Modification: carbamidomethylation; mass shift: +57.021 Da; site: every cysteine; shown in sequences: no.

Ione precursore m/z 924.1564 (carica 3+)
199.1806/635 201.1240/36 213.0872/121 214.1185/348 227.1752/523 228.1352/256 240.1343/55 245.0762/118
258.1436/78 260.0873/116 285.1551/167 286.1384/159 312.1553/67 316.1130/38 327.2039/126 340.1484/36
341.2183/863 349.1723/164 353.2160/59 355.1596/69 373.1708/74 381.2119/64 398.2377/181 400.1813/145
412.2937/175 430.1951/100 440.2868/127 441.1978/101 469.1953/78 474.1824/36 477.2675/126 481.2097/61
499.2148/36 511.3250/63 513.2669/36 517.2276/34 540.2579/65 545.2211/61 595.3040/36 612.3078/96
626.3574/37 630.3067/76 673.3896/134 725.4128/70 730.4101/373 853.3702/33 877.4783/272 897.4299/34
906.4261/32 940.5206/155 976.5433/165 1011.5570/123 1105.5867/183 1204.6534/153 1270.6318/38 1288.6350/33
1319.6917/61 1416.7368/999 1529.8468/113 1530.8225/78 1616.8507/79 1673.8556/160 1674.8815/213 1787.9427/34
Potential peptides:
1. ILNVADVSGDLGSLPDVEVFGPVKSDK - 50%
2. ILNVADVSGDIGSLPDVEVFGPVKSDK - 50%
Leucine and isoleucine cannot be told apart here.
Measured neutral mass: 2769.447 Da
Fragment assignments, assuming the first:
199.1806 a2
201.1240 internal-SL
213.0872 internal-PD
214.1185 internal-NV
227.1752 b2
228.1352 internal-LN
240.1343 internal-LGS-H2O
258.1436 internal-LGS
260.0873 internal-SGD
285.1551 internal-NVA
286.1384 internal-VAD
312.1553 internal-PDV
327.2039 internal-LNV
341.2183 b3
349.1723 y3
373.1708 internal-ADVS
398.2377 internal-LNVA
400.1813 internal-NVAD
412.2937 a4
440.2868 b4
441.1978 internal-PDVE
477.2675 y4
511.3250 b5
626.3574 b6
673.3896 y6
725.4128 b7
730.4101 y7
877.4783 y8
976.5433 y9
1105.5867 y10
1204.6534 y11
1319.6917 y12
1416.7368 y13
1616.8507 y15
1673.8556 y16

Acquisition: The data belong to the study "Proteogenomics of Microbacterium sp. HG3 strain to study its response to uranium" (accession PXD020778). Source organism: Microbacterium sp. The study examines the proteome of Microbacterium sp. HG3 exposed to 10 µM uranyl nitrate compared with unexposed control cultures. Samples were taken 30 min, 4 h and 24 h after exposure, and spectra were searched against a protein database derived from the strain's complete genome. The sample: strain: HG3. The proteins had been digested by trypsin. The experiment used Q Exactive HF as its mass spectrometer.